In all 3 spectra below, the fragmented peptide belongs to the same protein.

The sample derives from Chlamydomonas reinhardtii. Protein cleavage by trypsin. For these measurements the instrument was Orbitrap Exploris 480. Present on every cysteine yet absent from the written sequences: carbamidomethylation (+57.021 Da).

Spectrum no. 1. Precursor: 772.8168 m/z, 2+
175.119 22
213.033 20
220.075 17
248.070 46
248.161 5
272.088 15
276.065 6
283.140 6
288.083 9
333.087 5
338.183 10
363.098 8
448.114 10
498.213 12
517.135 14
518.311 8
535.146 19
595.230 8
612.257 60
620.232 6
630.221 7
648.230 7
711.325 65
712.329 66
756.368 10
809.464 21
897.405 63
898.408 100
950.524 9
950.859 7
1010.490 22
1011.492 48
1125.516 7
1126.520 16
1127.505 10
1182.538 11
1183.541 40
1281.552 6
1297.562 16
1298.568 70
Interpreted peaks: 175.119 is y1 +R, 338.183 is y2 +Y, 498.213 is y3 +C, 612.257 is y4 +N, 711.325 is y5 +V, 897.405 is y6 +W, 1010.490 is y7 +L, 1125.516 is y8 +D, 1182.538 is y9 +G, 1297.562 is y10 +D, 248.070 is b2 +SC, 363.098 is b3 +D, 535.146 is b5 +GD, 648.230 is b6 +L, 595.230 is y4-NH3, 517.135 is b5-H2O, 630.221 is b6-H2O, 220.075 is a2, 620.232 is a6, 276.065 is int. CD, 288.083 is int. DGD, 333.087 is int. CDG, 448.114 is int. CDGD
Possible peptides:
1. SCDGDLWVNCYR 99%

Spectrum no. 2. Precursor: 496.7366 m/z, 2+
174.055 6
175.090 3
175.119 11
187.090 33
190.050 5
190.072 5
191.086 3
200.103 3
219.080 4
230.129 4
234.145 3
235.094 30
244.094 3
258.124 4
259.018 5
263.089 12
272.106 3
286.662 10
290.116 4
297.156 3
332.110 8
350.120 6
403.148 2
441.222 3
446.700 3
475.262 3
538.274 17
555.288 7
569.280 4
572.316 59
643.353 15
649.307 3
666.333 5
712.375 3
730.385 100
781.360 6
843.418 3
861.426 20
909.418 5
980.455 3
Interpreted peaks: 175.119 is y1 +R, 475.262 is y4 +AQT, 572.316 is y5 +P, 286.662 is y5^2+, 643.353 is y6 +A, 730.385 is y7 +S, 861.426 is y8 +M, 263.089 is b2 +MM, 350.120 is b3 +S, 555.288 is y5-NH3, 712.375 is y7-H2O, 843.418 is y8-H2O, 332.110 is b3-H2O, 403.148 is b4-H2O, 235.094 is a2, 191.086 is int. MS-CO, 200.103 is int. AQ, 219.080 is int. MS, 272.106 is int. MSA-H2O, 290.116 is int. MSA, 297.156 is int. PAQ
Possible peptides:
1. MMSAPAQTR 99%

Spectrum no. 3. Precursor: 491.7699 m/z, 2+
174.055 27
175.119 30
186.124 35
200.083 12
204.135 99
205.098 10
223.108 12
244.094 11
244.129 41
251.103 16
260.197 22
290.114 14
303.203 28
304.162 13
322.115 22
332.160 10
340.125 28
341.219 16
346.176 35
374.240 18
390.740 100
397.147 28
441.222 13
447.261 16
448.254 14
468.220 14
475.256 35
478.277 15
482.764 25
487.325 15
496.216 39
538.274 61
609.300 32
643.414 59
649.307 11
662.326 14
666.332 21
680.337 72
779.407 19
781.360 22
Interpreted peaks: 204.135 is y2 +GK, 303.203 is y3 +V, 374.240 is y4 +A, 487.325 is y5 +L, 643.414 is y7 +GV, 390.740 is y8^2+ +H, 448.254 is y9^2+ +D, 340.125 is b3 +SDH, 397.147 is b4 +G, 496.216 is b5 +V, 609.300 is b6 +L, 680.337 is b7 +A, 779.407 is b8 +V, 186.124 is y2-H2O, 322.115 is b3-H2O, 662.326 is b7-H2O, 468.220 is a5, 482.764 is prec-H2O^2+, 341.219 is int. GVLA
Possible peptides:
1. SDHGVLAVGK 99%

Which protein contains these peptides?
Kelch repeat protein (CHLRE_03g192350v5, A8IWE8).

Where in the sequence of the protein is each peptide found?
MMSAPAQTR (23-31), SDHGVLAVGK (108-117), SCDGDLWVNCYR (295-306).

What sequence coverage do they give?
The coverage comes to 31 of 455 residues, or 7%.